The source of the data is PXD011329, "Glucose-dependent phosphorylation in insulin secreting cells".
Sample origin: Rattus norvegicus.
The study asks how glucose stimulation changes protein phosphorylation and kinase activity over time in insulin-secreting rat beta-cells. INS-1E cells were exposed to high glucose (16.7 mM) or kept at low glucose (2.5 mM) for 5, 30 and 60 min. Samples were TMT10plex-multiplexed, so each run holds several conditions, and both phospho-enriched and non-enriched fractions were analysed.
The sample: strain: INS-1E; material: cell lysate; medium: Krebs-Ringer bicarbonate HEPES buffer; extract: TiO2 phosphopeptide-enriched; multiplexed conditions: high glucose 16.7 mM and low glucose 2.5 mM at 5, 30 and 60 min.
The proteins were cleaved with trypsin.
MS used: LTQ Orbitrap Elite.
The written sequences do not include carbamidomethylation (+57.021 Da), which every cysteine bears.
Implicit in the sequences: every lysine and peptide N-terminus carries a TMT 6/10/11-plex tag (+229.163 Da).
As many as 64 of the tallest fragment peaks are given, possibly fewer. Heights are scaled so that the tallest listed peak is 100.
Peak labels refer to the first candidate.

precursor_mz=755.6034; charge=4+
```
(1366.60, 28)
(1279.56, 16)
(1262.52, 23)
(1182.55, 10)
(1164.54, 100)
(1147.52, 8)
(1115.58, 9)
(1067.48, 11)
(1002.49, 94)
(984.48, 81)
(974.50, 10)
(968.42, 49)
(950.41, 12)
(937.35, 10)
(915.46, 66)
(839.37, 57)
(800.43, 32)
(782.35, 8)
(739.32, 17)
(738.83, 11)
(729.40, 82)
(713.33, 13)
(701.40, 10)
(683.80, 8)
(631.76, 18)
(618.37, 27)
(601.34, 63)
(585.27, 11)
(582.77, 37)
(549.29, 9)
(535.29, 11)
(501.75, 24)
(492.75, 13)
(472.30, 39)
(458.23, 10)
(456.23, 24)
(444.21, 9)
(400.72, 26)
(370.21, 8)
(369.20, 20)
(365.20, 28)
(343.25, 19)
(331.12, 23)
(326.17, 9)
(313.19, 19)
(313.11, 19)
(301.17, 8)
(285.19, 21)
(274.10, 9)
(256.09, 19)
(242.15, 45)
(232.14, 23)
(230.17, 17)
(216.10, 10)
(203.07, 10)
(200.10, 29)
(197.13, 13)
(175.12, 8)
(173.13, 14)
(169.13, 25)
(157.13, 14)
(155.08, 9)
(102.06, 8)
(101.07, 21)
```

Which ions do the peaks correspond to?
101.07: Imm-Q; 102.06: Imm-E; 169.13: int(PV-CO); 175.12: y1; 197.13: int(PV); 200.10: int(QA); 203.07: int(DS); 216.10: int(QS); 230.17: intact tag; 232.14: y2; 242.15: int(IQ); 256.09: int(ADS-H2O); 274.10: int(ADS); 313.11: int(QSD-H2O); 313.19: int(AIQ); 326.17: int(PVE); 331.12: int(QSD); 343.25: b1; 369.20: y3; 370.21: int(GAIQ); 444.21: int(IQSD); 456.23: y4; 472.30: b2; 582.77: y11-H3PO4^2; 585.27: y5; 601.34: b3; 631.76: y11^2; 683.80: y13-H3PO4^2; 701.40: a4; 713.33: y6; 729.40: b4; 782.35: y7-H3PO4; 800.43: b5; 839.37: y8-H3PO4; 915.46: b6; 937.35: y8; 968.42: y9-H3PO4; 974.50: a7; 984.48: b7-H2O; 1002.49: b7; 1067.48: y10-H3PO4; 1115.58: b8; 1164.54: y11-H3PO4; 1262.52: y11; 1279.56: y12-H3PO4; 1366.60: y13-H3PO4

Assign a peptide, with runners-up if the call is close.
LEEQADSIAGAIQSDPVEGS(+79.97)QESHGR, probability 99%

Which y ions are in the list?
y1, y2, y3, y4, y5, y6, y8 and y11.

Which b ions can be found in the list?
b1, b2, b3, b4, b5, b6, b7 and b8.